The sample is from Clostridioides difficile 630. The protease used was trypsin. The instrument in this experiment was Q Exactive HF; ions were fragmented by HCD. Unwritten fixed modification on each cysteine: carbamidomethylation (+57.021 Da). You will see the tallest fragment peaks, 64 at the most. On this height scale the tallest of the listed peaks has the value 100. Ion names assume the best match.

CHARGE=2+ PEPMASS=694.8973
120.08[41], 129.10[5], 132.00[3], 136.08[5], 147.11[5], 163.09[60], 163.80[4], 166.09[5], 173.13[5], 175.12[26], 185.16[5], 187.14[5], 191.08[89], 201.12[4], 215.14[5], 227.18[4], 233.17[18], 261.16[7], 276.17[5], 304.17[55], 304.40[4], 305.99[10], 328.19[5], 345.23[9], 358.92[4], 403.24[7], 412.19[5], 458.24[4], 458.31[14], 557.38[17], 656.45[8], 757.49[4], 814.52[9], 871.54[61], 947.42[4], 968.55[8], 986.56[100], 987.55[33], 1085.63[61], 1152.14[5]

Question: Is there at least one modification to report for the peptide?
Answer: The answer is yes: carbamylation on the N-terminus.

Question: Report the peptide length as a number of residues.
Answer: It contains 13 residues.

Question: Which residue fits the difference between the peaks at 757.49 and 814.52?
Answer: It works out to 57.03, which fits glycine (G) (residue mass 57.02).

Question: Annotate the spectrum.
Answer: 175.12: y1+ +R | 345.23: y3+ +AV | 458.31: y4+ +L | 557.38: y5+ +V | 656.45: y6+ +V | 757.49: y7+ +T | 814.52: y8+ +G | 871.54: y9+ +G | 986.56: y10+ +D | 1085.63: y11+ +V | 191.08: b1+ +[+43.0058]-F | 304.17: b2+ +I | 403.24: b3+ +V | 968.55: y10-H2O+ | 163.09: a1+ | 276.17: a2+ | 173.13: internal TV-CO | 201.12: internal TV | 328.19: internal IVD | 120.08: Imm-F

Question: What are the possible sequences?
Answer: [+43.0058]-FIVDGGTVVLAVR (very likely)

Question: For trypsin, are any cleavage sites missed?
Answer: No missed cleavages.

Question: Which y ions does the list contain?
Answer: y1, y3, y4, y5, y6, y7, y8, y9, y10 and y11.